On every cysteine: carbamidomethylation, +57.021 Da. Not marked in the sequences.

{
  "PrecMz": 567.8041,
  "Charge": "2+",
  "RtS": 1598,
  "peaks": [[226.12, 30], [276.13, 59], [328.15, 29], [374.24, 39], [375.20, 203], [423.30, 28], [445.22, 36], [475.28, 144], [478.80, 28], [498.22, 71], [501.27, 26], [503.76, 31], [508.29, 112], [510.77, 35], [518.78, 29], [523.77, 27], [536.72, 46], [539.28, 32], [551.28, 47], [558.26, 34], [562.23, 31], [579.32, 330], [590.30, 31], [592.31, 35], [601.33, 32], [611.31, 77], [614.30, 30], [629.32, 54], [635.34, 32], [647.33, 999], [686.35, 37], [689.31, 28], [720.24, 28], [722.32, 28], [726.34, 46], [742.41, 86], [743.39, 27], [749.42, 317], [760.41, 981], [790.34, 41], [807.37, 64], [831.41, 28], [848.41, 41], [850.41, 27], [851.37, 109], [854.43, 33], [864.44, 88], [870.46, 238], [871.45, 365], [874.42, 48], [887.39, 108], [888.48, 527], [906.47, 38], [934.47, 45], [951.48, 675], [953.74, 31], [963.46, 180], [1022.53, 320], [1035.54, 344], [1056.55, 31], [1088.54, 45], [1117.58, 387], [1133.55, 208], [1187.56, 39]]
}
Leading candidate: VFQLGDTLNK
Match confidence: 0.99
Also possible: n/a
Monoisotopic mass: 1133.6081 Da
Intensity explained: 49%
Bonds covered: 7 of 9
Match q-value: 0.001
Neutral mass: 1133.594 Da
Ions assigned: 276.13 [int(FQ)], 374.24 [y3+], 375.20 [b3+], 475.28 [y4+], 590.30 [y5+], 629.32 [y6-H2O+], 647.33 [y6+], 742.41 [y7-H2O+], 743.39 [y7-NH3+], 760.41 [y7+], 870.46 [y8-H2O+], 871.45 [y8-NH3+], 888.48 [y8+], 1035.54 [y9+]

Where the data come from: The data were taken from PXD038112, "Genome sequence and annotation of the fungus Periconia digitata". The sample was prepared from Periconia digitata. Sample details: strain: Y3 (CNCM I-4278); material: mycelium. Digested with trypsin. The instrument was timsTOF Pro.